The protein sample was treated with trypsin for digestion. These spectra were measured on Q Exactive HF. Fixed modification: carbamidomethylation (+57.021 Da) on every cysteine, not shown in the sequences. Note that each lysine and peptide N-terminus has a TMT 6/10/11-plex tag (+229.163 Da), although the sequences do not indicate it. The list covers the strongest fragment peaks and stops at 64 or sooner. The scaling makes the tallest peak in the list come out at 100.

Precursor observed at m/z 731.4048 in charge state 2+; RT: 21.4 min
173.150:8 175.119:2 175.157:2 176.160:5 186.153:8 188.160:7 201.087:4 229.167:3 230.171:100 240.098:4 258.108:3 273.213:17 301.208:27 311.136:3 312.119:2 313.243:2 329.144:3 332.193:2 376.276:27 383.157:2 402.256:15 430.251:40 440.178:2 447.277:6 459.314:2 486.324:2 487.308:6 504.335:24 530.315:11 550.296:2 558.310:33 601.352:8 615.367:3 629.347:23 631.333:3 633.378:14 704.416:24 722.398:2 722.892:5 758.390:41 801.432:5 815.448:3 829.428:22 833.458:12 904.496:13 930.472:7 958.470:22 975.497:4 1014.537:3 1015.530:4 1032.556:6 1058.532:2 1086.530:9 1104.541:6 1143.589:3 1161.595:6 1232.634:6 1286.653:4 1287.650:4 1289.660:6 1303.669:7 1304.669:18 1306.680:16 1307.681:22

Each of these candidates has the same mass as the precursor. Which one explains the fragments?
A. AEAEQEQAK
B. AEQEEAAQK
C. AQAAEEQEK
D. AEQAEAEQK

D, which is AEQAEAEQK. A count of matched b and y ions gives 8 for A, 10 for B, 6 for C and 16 for D.

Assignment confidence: near certain
Ion assignments:
376.276 y(1)
504.335 y(2)
633.378 y(3)
704.416 y(4)
833.458 y(5)
904.496 y(6)
1032.556 y(7)
1161.595 y(8)
301.208 b(1)
430.251 b(2)
558.310 b(3)
629.347 b(4)
758.390 b(5)
829.428 b(6)
958.470 b(7)
1086.530 b(8)
486.324 y(2)-18
487.308 y(2)-17
615.367 y(3)-18
815.448 y(5)-18
1014.537 y(7)-18
1015.530 y(7)-17
1143.589 y(8)-18
273.213 a(1)
402.256 a(2)
530.315 a(3)
601.352 a(4)
801.432 a(6)
930.472 a(7)
1058.532 a(8)
722.398 precursor-18(2+)
722.892 precursor-17(2+)
201.087 int. AE
240.098 int. EQ-18
258.108 int. EQ
311.136 int. EQA-18
329.144 int. EQA
230.171 cleaved tag